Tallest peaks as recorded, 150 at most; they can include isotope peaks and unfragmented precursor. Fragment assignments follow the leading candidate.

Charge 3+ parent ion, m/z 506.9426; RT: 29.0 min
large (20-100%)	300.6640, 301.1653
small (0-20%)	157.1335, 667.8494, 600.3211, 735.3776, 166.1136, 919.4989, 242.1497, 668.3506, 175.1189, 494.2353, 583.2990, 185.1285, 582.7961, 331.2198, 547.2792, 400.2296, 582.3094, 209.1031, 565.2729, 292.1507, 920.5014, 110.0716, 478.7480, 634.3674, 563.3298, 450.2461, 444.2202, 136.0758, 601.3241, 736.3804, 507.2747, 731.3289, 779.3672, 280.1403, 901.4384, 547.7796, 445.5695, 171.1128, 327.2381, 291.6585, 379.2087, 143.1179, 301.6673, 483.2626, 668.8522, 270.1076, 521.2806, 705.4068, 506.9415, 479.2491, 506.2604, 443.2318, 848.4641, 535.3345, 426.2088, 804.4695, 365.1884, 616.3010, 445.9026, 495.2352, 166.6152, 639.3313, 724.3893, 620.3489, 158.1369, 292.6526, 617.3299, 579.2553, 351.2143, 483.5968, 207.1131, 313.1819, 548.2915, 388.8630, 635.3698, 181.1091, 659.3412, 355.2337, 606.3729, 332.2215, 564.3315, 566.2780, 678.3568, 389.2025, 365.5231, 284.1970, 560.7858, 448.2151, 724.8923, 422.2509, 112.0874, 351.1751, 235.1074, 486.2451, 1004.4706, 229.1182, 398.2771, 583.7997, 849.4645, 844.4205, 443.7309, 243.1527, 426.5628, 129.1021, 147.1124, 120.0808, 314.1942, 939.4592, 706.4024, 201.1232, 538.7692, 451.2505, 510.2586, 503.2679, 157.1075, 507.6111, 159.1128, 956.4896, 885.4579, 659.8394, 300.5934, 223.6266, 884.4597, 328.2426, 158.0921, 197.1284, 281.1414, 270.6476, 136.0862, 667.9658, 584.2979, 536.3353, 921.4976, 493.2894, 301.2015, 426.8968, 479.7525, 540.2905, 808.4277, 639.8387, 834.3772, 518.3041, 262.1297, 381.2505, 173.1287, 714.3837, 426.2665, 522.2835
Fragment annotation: y5^2 300.6640; y5^2 13C 301.1653; a2 157.1335; y13^2 667.8494; y5 600.3211; y2^2 166.1136; b10 919.4989; b3 242.1497; y13^2 13C 668.3506; y1 175.1189; y5-17 583.2990; b2 185.1285; y11^2 582.7961; y2 331.2198; y10^2 547.2792; y5-18 582.3094; AH internal 209.1031; y5-17^2 292.1507; b10 13C 920.5014; imm H 110.0716; y9^2 478.7480; b7 634.3674; b6 563.3298; y5 13C 601.3241; parent^3 13C 507.2747; AHA internal 280.1403; y10^2 13C 547.7796; y13^3 445.5695; a4 327.2381; y5-18^2 291.6585; GLAH internal 379.2087; y5^2 13C2 301.6673; y14^3 483.2626; y13^2 13C2 668.8522; DPG internal 270.1076; b8 705.4068; parent^3 506.9415; y9^2 13C 479.2491; y8^2 443.2318; a6 535.3345; PGDR internal 426.2088; b9 804.4695; y13^3 13C 445.9026; y2^2 13C 166.6152; y14^2 724.3893; a2 13C 158.1369; y5-17^2 13C 292.6526; y14^3 13C 483.5968; b7 13C 635.3698; AH-28 internal 181.1091; y13-17^2 659.3412; b4 355.2337; a7 606.3729; y2 13C 332.2215; b6 13C 564.3315; y14^2 13C 724.8923; imm R-17 112.0874; AHAA internal 351.1751; y4-17 486.2451; a5 398.2771; y8^2 13C 443.7309; b3 13C 243.1527; y12^3 426.5628; y2-17 314.1942; y9-17 939.4592; y10-17^2 538.7692; y4 503.2679; y1-18 157.1075; parent^3 13C2 507.6111; y9 956.4896; y8 885.4579; y13-17^2 13C 659.8394; y3^2 223.6266; a4 13C 328.2426; y1-17 158.0921; AHA internal 13C 281.1414; y5-17 13C 584.2979; a6 13C 536.3353; b10 13C2 921.4976; y12^3 13C 426.8968; y9^2 13C2 479.7525; b5 426.2665
Suggested sequence: ALGLAHAAVDPGDRR, probability 99%
PTMs: none
Chemical formula: C64H107N23O20
Matched intensity: 78%
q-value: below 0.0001
Source protein: Alpha-2-macroglobulin domain protein (Pden_2364, A1B4L0)
Taxon: Paracoccus denitrificans
Precursor neutral mass: 1517.806 Da
Order not shown by the fragments: none
Further peaks fit a co-eluting peptide: LGLDTDPGAR, 2+, precursor 507.76. Ions: b2 171.1128; b3 284.1970; y4 400.2296; y6 616.3010; y7 731.3289; y8 844.4205; y9 901.4384

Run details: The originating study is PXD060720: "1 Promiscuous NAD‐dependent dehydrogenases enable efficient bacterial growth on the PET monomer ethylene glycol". Species sampled: Paracoccus denitrificans SD1. Conditions of this sample: material: cells. Proteolytic enzyme: trypsin. Which instrument and fragmentation? Orbitrap Exploris 480 and HCD.